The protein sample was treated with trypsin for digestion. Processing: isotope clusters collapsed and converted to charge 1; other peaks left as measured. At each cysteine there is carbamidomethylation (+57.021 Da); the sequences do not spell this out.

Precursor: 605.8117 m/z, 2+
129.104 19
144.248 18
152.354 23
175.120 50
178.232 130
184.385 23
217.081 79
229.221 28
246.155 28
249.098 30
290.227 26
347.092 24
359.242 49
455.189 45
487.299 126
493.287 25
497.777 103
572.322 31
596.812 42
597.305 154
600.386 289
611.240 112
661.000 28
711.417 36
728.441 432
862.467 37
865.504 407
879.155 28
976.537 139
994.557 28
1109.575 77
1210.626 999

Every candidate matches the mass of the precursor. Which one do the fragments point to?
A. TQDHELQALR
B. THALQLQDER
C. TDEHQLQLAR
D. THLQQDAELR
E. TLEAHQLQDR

TDEHQLQLAR, choice C. The counts of b and y ions that match are 6 for A, 2 for B, 12 for C, 2 for D and 2 for E.

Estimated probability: 0.99
Peak assignments: y1 at 175.120 | y2 at 246.155 | y3 at 359.242 | y4 at 487.299 | y5 at 600.386 | y6 at 728.441 | y7 at 865.504 | y8 at 994.557 | y8++ at 497.777 | y9 at 1109.575 | b2 at 217.081 | b5 at 611.240 | y6-NH3 at 711.417 | y8-H2O at 976.537 | p-H2O++ at 596.812 | p-NH3++ at 597.305 | p at 1210.626